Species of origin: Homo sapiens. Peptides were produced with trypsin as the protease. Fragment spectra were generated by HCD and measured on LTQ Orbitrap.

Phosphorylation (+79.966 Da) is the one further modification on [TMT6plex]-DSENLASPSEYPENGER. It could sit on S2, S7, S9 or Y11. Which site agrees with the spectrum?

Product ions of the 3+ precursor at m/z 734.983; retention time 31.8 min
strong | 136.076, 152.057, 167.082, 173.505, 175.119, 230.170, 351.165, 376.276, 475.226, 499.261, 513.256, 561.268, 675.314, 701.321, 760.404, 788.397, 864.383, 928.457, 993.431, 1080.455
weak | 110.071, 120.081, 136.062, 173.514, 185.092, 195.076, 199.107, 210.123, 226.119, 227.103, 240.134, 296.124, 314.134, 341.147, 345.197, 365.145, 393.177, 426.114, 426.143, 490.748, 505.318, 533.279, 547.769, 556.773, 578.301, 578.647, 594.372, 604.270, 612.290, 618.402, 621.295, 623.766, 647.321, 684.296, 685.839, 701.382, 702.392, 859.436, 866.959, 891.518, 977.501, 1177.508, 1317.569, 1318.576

On the basis of y9 at 1080.455 and y10 at 1177.508, the site that fits is S7, not S9. y7 at 864.383, y8 at 993.431 and y9 at 1080.455 will fit S7 but will not fit Y11. b3 at 561.268, b4 at 675.314 and b5 at 788.397 will fit S7 but will not fit S2. Answer: S7 ([TMT6plex]-DSENLAS[Phospho]PSEYPENGER).

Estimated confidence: very high
Fragment ions: {"136.076": "imm. Y", "167.082": "int. PS-18", "175.119": "y1", "185.092": "int. PS", "199.107": "int. PE-28", "227.103": "int. PE", "230.170": "whole tag", "296.124": "int. PSE-18", "314.134": "int. PSE", "341.147": "int. PEN", "345.197": "b1", "351.165": "y6^2+", "475.226": "y4", "533.279": "a3", "561.268": "b3", "604.270": "y5", "623.766": "y11-98^2+", "647.321": "a4", "675.314": "b4", "684.296": "y6-17", "701.321": "y6", "760.404": "a5", "788.397": "b5", "859.436": "b6", "864.383": "y7", "928.457": "b7-98", "993.431": "y8", "1080.455": "y9", "1177.508": "y10", "1317.569": "y12-98", "1318.576": "y12-98 iso1"}